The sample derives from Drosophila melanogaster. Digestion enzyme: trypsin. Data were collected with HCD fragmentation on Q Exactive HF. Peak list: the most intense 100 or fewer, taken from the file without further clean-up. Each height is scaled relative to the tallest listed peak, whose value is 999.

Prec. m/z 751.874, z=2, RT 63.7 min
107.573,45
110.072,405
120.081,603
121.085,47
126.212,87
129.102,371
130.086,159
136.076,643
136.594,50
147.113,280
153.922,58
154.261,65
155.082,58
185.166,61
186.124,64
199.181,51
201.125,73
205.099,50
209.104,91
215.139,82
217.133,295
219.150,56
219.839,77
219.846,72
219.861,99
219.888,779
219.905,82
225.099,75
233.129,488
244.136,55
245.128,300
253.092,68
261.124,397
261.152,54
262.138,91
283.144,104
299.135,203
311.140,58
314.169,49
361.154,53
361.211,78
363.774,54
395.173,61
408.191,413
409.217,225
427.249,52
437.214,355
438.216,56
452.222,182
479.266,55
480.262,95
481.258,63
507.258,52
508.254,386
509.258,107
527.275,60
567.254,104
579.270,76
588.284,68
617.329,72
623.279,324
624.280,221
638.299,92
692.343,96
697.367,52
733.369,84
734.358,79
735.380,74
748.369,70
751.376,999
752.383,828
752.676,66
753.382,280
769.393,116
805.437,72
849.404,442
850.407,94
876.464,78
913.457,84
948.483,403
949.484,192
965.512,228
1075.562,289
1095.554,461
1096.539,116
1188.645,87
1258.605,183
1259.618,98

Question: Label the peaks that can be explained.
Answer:
- 147.113: y1
- 262.138: y2
- 361.211: y3
- 617.329: y5
- 748.369: y6
- 849.404: y7
- 948.483: y8
- 1095.554: y9
- 1258.605: y10
- 245.128: b2
- 408.191: b3
- 129.102: y1-H2O
- 130.086: y1-NH3
- 217.133: a2
- 361.154: int TMQ
- 507.258: int PYFV
- 120.081: immonium F
- 136.076: immonium Y
- 121.085: immonium F M+1
- 850.407: y7 M+1
- 949.484: y8 M+1
- 1259.618: y10 M+1

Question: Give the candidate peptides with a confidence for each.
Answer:
1. FPYFVTMQQVDK (99%)

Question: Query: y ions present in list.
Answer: y1, y2, y3, y5, y6, y7, y8, y9 and y10.

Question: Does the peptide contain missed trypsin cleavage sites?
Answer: It has none.